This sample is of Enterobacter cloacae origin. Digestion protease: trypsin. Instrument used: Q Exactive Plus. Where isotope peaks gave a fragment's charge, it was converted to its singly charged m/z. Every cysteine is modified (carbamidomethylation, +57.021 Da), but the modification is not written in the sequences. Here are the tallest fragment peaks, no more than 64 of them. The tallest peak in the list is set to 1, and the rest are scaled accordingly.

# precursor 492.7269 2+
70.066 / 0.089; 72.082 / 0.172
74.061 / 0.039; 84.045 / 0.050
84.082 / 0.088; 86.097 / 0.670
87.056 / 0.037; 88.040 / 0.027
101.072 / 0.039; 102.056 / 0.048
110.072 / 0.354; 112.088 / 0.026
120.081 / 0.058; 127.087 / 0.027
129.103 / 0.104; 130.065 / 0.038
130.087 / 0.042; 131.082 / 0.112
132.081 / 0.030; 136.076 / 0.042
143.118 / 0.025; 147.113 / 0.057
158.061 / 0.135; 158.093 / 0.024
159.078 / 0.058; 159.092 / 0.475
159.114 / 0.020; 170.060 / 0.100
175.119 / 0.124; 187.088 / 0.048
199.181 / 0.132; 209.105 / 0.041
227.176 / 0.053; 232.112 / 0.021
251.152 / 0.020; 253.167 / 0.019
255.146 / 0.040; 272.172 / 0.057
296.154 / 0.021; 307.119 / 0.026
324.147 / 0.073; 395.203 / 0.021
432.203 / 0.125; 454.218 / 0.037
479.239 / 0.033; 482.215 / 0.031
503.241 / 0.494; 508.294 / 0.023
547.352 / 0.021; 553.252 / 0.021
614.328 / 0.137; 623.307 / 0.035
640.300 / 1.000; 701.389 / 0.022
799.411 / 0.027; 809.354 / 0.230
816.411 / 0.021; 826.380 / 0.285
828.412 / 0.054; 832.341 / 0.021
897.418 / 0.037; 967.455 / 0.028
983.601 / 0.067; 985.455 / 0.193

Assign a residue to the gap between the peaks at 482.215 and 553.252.
Taking the difference yields 71.037, in agreement with alanine (A), residue mass 71.037.

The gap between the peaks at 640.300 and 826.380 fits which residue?
A residue mass of 186.079, that of tryptophan (W), matches the observed gap of 186.080.

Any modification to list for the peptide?
Negative.

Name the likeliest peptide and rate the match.
SAWHACPR
ID confidence: firm, 99%
Close rivals: n/a

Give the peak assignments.
70.066 is immonium P; 110.072 is immonium H; 112.088 is immonium R-NH3; 131.082 is a2; 158.093 is y1-NH3; 159.078 is b2; 159.092 is immonium W; 175.119 is y1; 209.105 is int. HA; 255.146 is y2-NH3; 272.172 is y2; 296.154 is int. WH-CO; 324.147 is int. WH; 432.203 is y3; 454.218 is a4; 482.215 is b4; 503.241 is y4; 553.252 is b5; 640.300 is y5; 809.354 is y6-NH3; 826.380 is y6; 897.418 is y7